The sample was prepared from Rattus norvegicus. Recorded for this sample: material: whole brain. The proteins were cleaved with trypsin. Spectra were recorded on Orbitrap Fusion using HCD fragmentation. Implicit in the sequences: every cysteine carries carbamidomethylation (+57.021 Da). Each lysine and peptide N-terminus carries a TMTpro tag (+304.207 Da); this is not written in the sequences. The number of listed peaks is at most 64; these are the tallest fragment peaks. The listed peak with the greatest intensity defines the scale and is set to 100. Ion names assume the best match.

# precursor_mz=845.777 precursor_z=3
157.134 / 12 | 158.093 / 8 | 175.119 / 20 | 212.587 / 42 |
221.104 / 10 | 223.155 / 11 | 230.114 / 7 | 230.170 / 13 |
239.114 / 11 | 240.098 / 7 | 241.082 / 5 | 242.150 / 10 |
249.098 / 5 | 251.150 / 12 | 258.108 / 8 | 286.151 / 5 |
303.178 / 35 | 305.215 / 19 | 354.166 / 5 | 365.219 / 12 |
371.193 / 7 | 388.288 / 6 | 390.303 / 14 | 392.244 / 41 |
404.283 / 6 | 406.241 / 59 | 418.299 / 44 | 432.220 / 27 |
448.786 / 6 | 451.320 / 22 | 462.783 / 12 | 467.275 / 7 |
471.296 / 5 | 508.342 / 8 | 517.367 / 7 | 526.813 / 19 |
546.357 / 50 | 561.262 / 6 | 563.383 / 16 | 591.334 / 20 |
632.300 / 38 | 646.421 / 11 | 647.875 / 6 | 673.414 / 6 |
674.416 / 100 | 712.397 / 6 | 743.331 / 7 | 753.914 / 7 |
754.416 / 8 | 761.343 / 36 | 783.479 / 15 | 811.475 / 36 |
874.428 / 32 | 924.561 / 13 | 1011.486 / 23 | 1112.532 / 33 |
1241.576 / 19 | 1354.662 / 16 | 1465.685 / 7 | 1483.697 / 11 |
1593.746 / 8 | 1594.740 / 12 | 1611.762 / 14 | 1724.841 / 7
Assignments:
674.416  b3
406.241  b4^2
546.357  b2
418.299  b1
632.300  y6
811.475  b4
761.343  y7
303.178  y3
1112.532  y10
874.428  y8
432.220  y4
1011.486  y9
175.119  y1
591.334  b7^2
526.813  b6^2
1241.576  y11
305.215  cleaved tag
1354.662  y12
783.479  a4
1611.762  y14
390.303  a1
924.561  b5
251.150  int. HI
1594.740  y14-NH3
462.783  b5^2
646.421  a3
239.114  int. TH
1483.697  y13
223.155  int. HI-CO
221.104  int. TH-H2O
242.150  int. IQ
158.093  y1-NH3
754.416  b10-H2O^2 iso1
1593.746  y14-H2O
258.108  int. QE
743.331  y7-H2O
1724.841  y15
1465.685  y13-H2O
230.114  int. QE-CO
240.098  int. QE-H2O
371.193  int. IQE
753.914  b10-H2O^2
712.397  b9^2
561.262  y5
647.875  b8^2
286.151  y3-NH3
Hits: {"LQQHIQELETHLEAEEGAR": 0.99}
Formula: C102[13C]7H176N30[15N]2O37 | Monoisotopic mass: 2534.3050 Da | Bond coverage: 17 of 18 | Taxon: Rattus norvegicus | Observed mass: 2534.309 Da | Residues the ladder does not order: G17-A18